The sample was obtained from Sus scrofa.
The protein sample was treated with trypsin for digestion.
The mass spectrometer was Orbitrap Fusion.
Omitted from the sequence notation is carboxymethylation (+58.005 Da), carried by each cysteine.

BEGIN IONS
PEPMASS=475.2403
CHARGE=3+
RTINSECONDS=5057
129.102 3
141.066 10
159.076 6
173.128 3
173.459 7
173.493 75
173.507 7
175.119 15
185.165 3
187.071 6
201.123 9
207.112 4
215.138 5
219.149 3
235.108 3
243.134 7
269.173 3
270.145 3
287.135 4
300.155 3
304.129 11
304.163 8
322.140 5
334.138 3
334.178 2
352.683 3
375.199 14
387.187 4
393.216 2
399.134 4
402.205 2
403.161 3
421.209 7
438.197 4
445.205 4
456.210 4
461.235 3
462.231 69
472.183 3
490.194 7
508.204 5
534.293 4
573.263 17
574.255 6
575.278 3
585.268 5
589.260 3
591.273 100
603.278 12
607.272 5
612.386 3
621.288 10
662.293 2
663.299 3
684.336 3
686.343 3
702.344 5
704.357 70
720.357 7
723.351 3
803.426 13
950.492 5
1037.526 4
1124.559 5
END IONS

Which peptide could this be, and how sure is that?
ADISSFVIESAER
Probability: 99%

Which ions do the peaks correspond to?
- 591.273: y5
- 704.357: y6
- 462.231: y4
- 573.263: y5-H2O
- 175.119: y1
- 375.199: y3
- 803.426: y7
- 603.278: b6-H2O
- 304.129: internal SSF-H2O
- 621.288: b6
- 201.123: internal IS
- 304.163: y2
- 243.134: internal IE
- 720.357: b7
- 421.209: internal SSFV
- 187.071: b2
- 159.076: a2
- 215.138: internal IE-CO
- 322.140: internal SSF
- 702.344: b7-H2O
- 1124.559: y10
- 950.492: y8
- 207.112: internal SF-CO
- 445.205: y4-NH3
- 456.210: b5-H2O
- 287.135: y2-NH3
- 1037.526: y9
- 387.187: b4
- 300.155: b3
- 686.343: y6-H2O
- 235.108: internal SF
- 352.683: y6++
- 173.128: internal IS-CO
- 334.178: internal SFV

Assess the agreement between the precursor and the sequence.
Error in ppm: 0.0 (calculated m/z 475.2403).

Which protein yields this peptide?
Myosin-binding protein C, fast-type (MYBPC2, A0A5G2QJC1), residues 698 to 710 (not unique: other genes encoding it, 10).

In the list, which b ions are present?
b2, b3, b4, b6 and b7.